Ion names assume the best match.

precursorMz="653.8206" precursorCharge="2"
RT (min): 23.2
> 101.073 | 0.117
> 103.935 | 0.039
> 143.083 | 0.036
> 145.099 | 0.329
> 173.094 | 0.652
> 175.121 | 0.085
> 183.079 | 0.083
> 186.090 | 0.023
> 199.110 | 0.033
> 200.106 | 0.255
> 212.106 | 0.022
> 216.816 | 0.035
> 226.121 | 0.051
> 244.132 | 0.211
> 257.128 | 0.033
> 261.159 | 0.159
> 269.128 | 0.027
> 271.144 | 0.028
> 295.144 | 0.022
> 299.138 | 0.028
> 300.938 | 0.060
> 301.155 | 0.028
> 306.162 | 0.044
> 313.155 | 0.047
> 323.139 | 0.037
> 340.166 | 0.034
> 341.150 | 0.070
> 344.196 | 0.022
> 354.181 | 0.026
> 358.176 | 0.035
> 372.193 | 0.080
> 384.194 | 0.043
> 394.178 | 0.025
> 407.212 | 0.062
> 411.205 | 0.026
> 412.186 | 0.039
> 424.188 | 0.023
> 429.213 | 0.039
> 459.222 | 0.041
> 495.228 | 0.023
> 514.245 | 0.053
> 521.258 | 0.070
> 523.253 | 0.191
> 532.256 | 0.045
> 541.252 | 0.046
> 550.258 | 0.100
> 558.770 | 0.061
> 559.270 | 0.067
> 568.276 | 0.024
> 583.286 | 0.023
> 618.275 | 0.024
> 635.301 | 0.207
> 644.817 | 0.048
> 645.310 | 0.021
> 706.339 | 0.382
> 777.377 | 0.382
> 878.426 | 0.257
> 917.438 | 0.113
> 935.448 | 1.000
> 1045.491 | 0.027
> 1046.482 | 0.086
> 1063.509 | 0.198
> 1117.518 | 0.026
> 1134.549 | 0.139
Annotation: 175.121 [y1 +R] | 306.162 [y2 +M] | 407.212 [y3 +T] | 521.258 [y4 +N] | 635.301 [y5 +N] | 706.339 [y6 +A] | 777.377 [y7 +A] | 878.426 [y8 +T] | 935.448 [y9 +G] | 1063.509 [y10 +Q] | 532.256 [y10 2+] | 1134.549 [y11 +A] | 173.094 [b2 +TA] | 244.132 [b3 +A] | 372.193 [b4 +Q] | 429.213 [b5 +G] | 618.275 [y5-NH3] | 917.438 [y9-H2O] | 459.222 [y9-H2O 2+] | 1045.491 [y10-H2O] | 1046.482 [y10-NH3] | 523.253 [y10-H2O 2+] | 1117.518 [y11-NH3] | 558.770 [y11-H2O 2+] | 559.270 [y11-NH3 2+] | 226.121 [b3-H2O] | 354.181 [b4-H2O] | 411.205 [b5-H2O] | 412.186 [b5-NH3] | 583.286 [b7-H2O] | 145.099 [a2] | 344.196 [a4] | 644.817 [p-H2O 2+] | 645.310 [p-NH3 2+] | 143.083 [AA internal] | 186.090 [QG internal] | 200.106 [AQ internal] | 257.128 [AQG internal] | 271.144 [AAQ internal] | 301.155 [GTAA internal] | 358.176 [AQGT internal] | 101.073 [Imm-Q]
Assignment: TAAQGTAANNTMR, almost certain
Elemental formula: C50H87N19O20S; Monoisotopic mass: 1305.6095 Da; Precursor error: +13.1 ppm; Share of listed intensity explained: 84%; Backbone bonds with an ion: 11 of 12; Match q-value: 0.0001; Observed mass: 1305.627 Da

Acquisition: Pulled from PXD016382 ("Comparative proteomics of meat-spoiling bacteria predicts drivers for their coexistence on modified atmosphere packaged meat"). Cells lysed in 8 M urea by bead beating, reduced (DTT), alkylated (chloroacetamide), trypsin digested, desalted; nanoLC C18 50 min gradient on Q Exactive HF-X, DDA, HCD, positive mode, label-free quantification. Recorded for this sample: material: bacterial cells; medium: meat simulation medium; time: exponential growth phase. enzyme=trypsin. Note that the data were acquired on Q Exactive HF-X with HCD fragmentation.